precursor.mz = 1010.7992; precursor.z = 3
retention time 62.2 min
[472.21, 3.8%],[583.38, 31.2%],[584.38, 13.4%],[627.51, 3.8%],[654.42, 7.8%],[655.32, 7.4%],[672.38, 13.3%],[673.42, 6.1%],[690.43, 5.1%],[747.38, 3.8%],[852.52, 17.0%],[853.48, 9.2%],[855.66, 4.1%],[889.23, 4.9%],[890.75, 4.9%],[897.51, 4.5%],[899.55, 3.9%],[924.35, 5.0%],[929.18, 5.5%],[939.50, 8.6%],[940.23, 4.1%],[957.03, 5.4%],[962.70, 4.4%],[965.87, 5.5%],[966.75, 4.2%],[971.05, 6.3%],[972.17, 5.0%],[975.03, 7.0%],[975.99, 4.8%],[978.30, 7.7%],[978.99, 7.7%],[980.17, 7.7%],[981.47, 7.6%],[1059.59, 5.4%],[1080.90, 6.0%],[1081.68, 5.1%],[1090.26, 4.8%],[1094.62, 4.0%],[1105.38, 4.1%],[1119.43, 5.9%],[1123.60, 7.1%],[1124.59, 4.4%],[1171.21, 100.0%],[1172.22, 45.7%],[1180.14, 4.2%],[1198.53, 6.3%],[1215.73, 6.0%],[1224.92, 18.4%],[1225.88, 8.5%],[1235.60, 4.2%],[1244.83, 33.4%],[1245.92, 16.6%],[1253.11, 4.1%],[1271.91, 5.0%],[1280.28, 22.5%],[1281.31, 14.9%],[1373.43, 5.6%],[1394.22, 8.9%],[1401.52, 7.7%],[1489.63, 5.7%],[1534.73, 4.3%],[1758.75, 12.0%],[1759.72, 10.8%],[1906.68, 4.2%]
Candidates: {"AGTGGQAFPQC(+57.02)VFDHWQQYPGDPLEPK": "probable, 90%"}
Molecular formula: C137H192N36O41S
Monoisotopic mass: 3029.3766 Da
Backbone bonds with an ion: 8 of 26
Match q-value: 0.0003
Peak assignments:
mz,ion
1171.21,y19²⁺
1244.83,y20²⁺
583.38,y5
1280.28,y21²⁺
1224.92,b22²⁺
852.52,y8
584.38,y5+i
672.38,b8-H2O
853.48,y8+i
1394.22,b25²⁺
929.18,y15²⁺
690.43,b8
1090.26,b19²⁺
897.51,b10-H2O
1235.60,y20-H2O²⁺
855.66,y14²⁺
472.21,b6

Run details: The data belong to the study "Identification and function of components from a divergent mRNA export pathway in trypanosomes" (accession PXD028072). Species: Trypanosoma cruzi Dm28c. Enzyme used for proteolysis: trypsin. For these measurements the instrument was LTQ Orbitrap XL ETD. Fragment m/z values are accurate only to about 0.5.